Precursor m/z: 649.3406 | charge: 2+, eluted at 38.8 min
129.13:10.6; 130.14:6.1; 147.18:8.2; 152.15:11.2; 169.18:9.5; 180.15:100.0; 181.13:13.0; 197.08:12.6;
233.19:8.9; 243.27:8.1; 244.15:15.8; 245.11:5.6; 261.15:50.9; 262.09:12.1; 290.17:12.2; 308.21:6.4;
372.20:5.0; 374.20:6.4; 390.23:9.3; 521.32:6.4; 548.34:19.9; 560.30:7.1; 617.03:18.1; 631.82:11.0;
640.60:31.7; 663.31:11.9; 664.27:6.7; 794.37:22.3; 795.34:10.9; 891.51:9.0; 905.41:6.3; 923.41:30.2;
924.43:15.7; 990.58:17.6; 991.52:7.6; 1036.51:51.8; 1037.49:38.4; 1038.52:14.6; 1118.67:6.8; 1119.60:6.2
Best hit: [Acetyl]-HQVEQLSSSLK
ID confidence: 0.90
Modifications: acetylation on the N-terminus
Chemical formula: C55H92N16O20
Mass error: -0.6 ppm
Explained intensity: 46%
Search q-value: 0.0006
Source protein: Nuclear mitotic apparatus protein 1 (NUMA1, Q14980)
Species: Homo sapiens
Measured neutral mass: 1296.667 Da
Order taken from the database: E4-L6, S7-L10
Labelled peaks:
180.15: b1
261.15: y5++
640.60: parent-H2O++
990.58: y9
290.17: b2-H2O
152.15: a1
129.13: y1-H2O
390.23: b3-NH3
891.51: y8
147.18: y1
243.27: y2-NH3
991.52: y9 13C
560.30: y10++
1118.67: y10
521.32: y5
308.21: b2

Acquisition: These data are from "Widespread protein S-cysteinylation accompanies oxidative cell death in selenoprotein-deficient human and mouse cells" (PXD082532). Species in the dataset: Homo sapiens and Mus musculus. Experimental condition: extract: in-gel tryptic digest. Digestion enzyme: trypsin. Setup: Orbitrap Fusion Lumos, HCD. Fragments were measured at unit resolution, so match them within 0.5 m/z.